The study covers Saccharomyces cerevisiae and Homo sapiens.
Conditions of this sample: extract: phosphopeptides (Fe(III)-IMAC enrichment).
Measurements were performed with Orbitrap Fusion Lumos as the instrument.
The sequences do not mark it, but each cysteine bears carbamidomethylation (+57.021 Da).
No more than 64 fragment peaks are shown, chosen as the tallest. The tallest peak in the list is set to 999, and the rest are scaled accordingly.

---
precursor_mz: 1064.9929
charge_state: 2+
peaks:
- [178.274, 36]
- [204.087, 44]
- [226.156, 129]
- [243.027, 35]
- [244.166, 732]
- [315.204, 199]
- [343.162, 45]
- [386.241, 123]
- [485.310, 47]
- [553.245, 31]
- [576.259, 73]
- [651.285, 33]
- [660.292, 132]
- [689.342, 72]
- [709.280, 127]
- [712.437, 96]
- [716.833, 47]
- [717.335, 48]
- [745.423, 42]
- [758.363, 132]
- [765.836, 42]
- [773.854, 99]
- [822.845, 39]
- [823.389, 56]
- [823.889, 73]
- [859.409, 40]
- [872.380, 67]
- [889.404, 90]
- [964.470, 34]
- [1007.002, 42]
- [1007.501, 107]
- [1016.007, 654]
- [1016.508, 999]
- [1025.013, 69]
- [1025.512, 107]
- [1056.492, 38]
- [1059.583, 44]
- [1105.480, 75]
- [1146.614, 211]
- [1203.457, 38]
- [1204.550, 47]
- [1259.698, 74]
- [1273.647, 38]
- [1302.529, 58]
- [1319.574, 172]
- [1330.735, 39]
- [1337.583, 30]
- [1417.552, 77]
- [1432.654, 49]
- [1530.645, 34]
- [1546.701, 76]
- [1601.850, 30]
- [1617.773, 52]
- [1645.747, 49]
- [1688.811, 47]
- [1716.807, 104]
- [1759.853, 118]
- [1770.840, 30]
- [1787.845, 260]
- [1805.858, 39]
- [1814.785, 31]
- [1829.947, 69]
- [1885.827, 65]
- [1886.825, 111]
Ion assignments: 244.17: y2 +PK; 315.20: y3 +A; 386.24: y4 +A; 485.31: y5 +V; 712.44: y7 +LN; 1273.65: y12; 576.26: b5; 689.34: b6 +I; 1203.46: b10; 1302.53: b11 +V; 1417.55: b12 +D; 709.28: b12^2; 1530.65: b13 +L; 822.85: b14^2 +N; 872.38: b15^2 +V; 1814.79: b16 +A; 1885.83: b17 +A; 226.16: y2-H2O; 758.36: b7-H3PO4; 889.40: b8-H3PO4; 1105.48: b10-H3PO4; 553.25: b10-H3PO4^2; 1204.55: b11-H3PO4; 1319.57: b12-H3PO4; 660.29: b12-H3PO4^2; 1432.65: b13-H3PO4; 716.83: b13-H3PO4^2; 1546.70: b14-H3PO4; 773.85: b14-H3PO4^2; 823.39: b15-H3PO4^2; 1716.81: b16-H3PO4; 1787.85: b17-H3PO4; 1016.01: precursor-H3PO4^2; 1056.49: precursor-NH3^2; 343.16: internal-DLN; 717.34: b13-H3PO4^2 isotope; 823.89: b15-H3PO4^2 isotope; 1016.51: precursor-H3PO4^2 isotope; 1886.83: b17 isotope
Peptide call: TGTCRIS(+79.97)MSEVDLNVAAPK
Assignment confidence: 98%
Modified residues: phosphorylation on S7
Calculated mass: 2127.9694 Da
Matched intensity: 79%